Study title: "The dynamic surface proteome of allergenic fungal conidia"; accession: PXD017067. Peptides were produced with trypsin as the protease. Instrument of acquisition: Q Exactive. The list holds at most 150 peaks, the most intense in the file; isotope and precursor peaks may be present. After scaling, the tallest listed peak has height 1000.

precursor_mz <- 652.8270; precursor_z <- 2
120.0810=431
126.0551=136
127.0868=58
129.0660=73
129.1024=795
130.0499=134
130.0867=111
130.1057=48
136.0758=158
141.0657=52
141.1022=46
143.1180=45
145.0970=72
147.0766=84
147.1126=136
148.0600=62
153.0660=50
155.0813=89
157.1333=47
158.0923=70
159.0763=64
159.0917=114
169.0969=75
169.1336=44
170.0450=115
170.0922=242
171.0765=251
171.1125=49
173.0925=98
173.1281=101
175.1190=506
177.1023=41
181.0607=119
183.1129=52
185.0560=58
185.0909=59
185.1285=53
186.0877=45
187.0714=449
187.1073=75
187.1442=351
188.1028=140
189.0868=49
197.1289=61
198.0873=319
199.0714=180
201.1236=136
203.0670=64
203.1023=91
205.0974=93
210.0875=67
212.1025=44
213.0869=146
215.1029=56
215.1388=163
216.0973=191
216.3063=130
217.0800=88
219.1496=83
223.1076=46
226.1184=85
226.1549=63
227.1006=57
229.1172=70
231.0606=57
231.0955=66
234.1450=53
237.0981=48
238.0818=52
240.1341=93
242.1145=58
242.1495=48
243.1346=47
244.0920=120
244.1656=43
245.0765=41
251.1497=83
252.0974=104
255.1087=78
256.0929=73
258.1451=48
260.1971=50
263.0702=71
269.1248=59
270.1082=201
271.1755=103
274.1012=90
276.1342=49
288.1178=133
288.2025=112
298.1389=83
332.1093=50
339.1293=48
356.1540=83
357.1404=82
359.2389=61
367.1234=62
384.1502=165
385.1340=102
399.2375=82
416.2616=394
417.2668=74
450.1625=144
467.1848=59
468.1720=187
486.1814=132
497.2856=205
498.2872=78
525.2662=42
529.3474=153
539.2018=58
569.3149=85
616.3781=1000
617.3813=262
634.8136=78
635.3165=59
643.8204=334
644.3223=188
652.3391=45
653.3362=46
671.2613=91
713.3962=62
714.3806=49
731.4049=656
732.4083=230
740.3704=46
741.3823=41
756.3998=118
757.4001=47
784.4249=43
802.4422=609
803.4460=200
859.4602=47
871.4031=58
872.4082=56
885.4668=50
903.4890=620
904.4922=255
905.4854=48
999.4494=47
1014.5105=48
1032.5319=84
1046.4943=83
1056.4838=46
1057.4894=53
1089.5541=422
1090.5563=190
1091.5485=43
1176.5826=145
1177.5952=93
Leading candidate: QSGETADSLGALR
Confidence: 0.99
Intensity explained: 57% | Backbone bonds with an ion: 12 of 12 | Measured neutral mass: 1303.639 Da | Cleavage: one end was not made by the enzyme
Assignments:
129.0660 → internal-GA
143.1180 → internal-LG-28
145.0970 → internal-TA-28
155.0813 → internal-TA-18
157.1333 → internal-AL-28
158.0923 → y1-17
159.0763 → internal-GE-28
171.1125 → internal-LG
173.0925 → internal-TA
173.1281 → internal-SL-28
175.1190 → y1
183.1129 → internal-SL-18
185.0560 → internal-DS-18
185.1285 → internal-AL
187.0714 → internal-GE
188.1028 → a2
198.0873 → b2-18
199.0714 → b2-17
201.1236 → internal-SL
203.0670 → internal-DS
203.1023 → internal-ET-28
213.0869 → internal-ET-18
216.0973 → b2
231.0955 → internal-ET
240.1341 → internal-SLG-18
242.1495 → internal-LGA
255.1087 → b3-18
256.0929 → b3-17
258.1451 → internal-SLG
270.1082 → internal-GET-18
271.1755 → y2-17
274.1012 → internal-SGE
288.1178 → internal-GET
288.2025 → y2
359.2389 → y3
384.1502 → b4-18
385.1340 → b4-17
399.2375 → y4-17
416.2616 → y4
417.2668 → y4 iso1
486.1814 → b5-17
529.3474 → y5
616.3781 → y6
617.3813 → y6 iso1
643.8204 → parent-18^2+
644.3223 → parent-18^2+ iso1
671.2613 → b7-18
713.3962 → y7-18
714.3806 → y7-17
731.4049 → y7
732.4083 → y7 iso1
784.4249 → y8-18
802.4422 → y8
803.4460 → y8 iso1
903.4890 → y9
904.4922 → y9 iso1
1032.5319 → y10
1089.5541 → y11
1090.5563 → y11 iso1
1176.5826 → y12
1177.5952 → y12 iso1